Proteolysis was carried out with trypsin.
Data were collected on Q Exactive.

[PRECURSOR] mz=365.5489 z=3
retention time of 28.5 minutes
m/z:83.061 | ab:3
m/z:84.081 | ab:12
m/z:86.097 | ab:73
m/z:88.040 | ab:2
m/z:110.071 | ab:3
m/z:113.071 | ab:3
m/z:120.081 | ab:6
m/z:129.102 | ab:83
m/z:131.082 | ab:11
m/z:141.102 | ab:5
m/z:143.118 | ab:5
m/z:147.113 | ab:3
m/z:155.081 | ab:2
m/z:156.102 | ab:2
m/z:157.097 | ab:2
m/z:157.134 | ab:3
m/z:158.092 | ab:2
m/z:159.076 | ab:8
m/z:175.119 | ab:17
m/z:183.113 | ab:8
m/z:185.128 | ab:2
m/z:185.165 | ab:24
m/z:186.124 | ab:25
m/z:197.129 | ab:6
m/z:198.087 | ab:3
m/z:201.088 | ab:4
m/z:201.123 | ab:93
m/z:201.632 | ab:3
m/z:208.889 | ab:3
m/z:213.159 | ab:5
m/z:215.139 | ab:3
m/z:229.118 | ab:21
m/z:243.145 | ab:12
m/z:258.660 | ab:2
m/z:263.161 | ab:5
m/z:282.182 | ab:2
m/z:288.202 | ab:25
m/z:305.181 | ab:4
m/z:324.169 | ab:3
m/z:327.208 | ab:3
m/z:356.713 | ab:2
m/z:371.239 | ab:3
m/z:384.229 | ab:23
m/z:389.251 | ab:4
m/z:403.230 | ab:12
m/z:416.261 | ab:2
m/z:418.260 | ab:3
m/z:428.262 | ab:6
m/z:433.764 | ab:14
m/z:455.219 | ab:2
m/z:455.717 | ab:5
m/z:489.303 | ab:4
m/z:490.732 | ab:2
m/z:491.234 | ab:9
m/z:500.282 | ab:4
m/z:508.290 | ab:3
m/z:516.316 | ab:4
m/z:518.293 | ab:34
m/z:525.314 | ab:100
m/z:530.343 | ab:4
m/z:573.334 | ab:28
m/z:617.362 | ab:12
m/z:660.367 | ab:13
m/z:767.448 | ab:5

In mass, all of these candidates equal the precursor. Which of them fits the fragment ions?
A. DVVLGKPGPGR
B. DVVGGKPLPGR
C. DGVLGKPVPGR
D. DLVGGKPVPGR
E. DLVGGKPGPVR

DLVGGKPGPVR, option E.

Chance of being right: 0.99
Labelled peaks: 525.314 (y_5) | 201.123 (a_2) | 129.102 (int. VG-CO) | 86.097 (imm. L/I) | 186.124 (y_3++) | 185.165 (int. LV-CO) | 384.229 (y_8++) | 229.118 (b_2) | 175.119 (y_1) | 433.764 (y_9++) | 243.145 (int. GGK) | 84.081 (imm. K-NH3) | 428.262 (y_4) | 197.129 (int. PV) | 263.161 (y_5++) | 213.159 (int. LV) | 767.448 (y_8) | 508.290 (y_5-NH3) | 327.208 (y_6++) | 371.239 (y_3) | 88.040 (a_1) | 157.097 (int. VG) | 155.081 (int. PG) | 158.092 (y_1-NH3)
Probable second peptide in the scan: ASGIDLR, charge 2, m/z 366.21; its peaks: 159.076 (b_2) | 288.202 (y_2) | 403.230 (y_3) | 516.316 (y_4) | 573.334 (y_5) | 660.367 (y_6)